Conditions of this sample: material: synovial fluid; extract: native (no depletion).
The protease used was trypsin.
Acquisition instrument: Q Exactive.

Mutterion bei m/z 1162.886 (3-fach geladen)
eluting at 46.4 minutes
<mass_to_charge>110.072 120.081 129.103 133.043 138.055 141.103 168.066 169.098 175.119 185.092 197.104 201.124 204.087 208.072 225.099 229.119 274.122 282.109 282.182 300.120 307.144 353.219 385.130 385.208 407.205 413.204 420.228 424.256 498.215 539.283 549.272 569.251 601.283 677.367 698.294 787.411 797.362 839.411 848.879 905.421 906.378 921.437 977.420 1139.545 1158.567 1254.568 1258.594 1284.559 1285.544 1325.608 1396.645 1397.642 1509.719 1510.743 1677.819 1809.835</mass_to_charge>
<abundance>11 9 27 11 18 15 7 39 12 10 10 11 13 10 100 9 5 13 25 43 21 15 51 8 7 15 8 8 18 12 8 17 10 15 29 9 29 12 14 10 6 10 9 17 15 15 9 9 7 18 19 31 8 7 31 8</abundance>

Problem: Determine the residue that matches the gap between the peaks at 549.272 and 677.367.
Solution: The observed gap, 128.095, agrees with the residue mass of lysine (K), 128.095.

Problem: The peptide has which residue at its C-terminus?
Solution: Lysine (K)

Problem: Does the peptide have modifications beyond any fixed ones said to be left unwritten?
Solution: Reportable modification: yes; carbamidomethylation on C3 and carbamidomethylation on C30.

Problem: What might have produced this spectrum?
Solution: SHC(+57.02)IAEVKEDDLPSDLPALAADFAEDKEIC(+57.02)K - high, 99%

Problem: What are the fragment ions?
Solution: 110.072 imm. H, 120.081 imm. F, 129.103 y1-H2O, 133.043 imm. C(cam), 141.103 internal-PA-CO, 169.098 internal-PA, 185.092 internal-PS, 197.104 a2, 201.124 internal-EV-CO, 225.099 b2, 229.119 internal-EV, 274.122 internal-C(+57.02)I, 282.109 internal-PSD-H2O, 282.182 internal-LPA, 300.120 internal-PSD, 307.144 y2, 353.219 internal-PALA, 385.130 b3, 413.204 internal-DLPS, 420.228 y3, 424.256 internal-PALAA, 498.215 b4, 539.283 internal-PALAAD, 549.272 y4, 569.251 b5, 677.367 y5, 698.294 b6, 797.362 b7, 839.411 y15^2, 848.879 b15^2, 905.421 b16^2, 921.437 y7, 1139.545 y9, 1254.568 y10, 1284.559 b11, 1325.608 y11, 1396.645 y12, 1397.642 b12, 1509.719 y13, 1677.819 y15, 1809.835 b16